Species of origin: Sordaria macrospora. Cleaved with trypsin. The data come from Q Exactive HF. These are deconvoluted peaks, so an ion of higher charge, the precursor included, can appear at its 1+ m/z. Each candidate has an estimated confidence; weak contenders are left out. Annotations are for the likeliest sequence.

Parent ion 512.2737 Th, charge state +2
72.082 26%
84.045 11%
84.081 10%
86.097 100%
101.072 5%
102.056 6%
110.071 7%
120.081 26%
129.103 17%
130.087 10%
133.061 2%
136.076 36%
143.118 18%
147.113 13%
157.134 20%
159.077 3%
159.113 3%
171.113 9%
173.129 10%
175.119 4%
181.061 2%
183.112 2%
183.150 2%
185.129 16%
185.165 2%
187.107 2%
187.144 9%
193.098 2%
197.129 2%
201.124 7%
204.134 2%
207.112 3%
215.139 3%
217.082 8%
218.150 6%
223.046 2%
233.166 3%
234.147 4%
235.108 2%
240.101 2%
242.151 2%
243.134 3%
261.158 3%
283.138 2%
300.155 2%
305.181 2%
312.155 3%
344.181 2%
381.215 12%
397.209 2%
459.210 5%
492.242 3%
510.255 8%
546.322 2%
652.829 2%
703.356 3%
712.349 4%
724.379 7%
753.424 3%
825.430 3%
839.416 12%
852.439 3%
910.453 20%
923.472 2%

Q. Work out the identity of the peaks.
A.
m/z 84.045: immonium E-H2O
m/z 84.081: immonium K-NH3
m/z 86.097: immonium L/I
m/z 102.056: immonium E
m/z 120.081: immonium F
m/z 129.103: y1-H2O
m/z 130.087: y1-NH3
m/z 147.113: y1
m/z 157.134: a2
m/z 185.129: b2
m/z 187.144: internal TI-CO
m/z 197.129: internal TI-H2O
m/z 207.112: internal FS-CO
m/z 215.139: internal TI
m/z 217.082: internal DT
m/z 234.147: y2
m/z 235.108: internal FS
m/z 243.134: internal IE
m/z 300.155: b3
m/z 344.181: internal TIE
m/z 381.215: y3
m/z 459.210: internal DTIE
m/z 492.242: y4-H2O
m/z 510.255: y4
m/z 724.379: y6
m/z 839.416: y7
m/z 910.453: y8

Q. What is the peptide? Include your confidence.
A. IADTIEFSK
Reliability: 99%
Other possibilities: none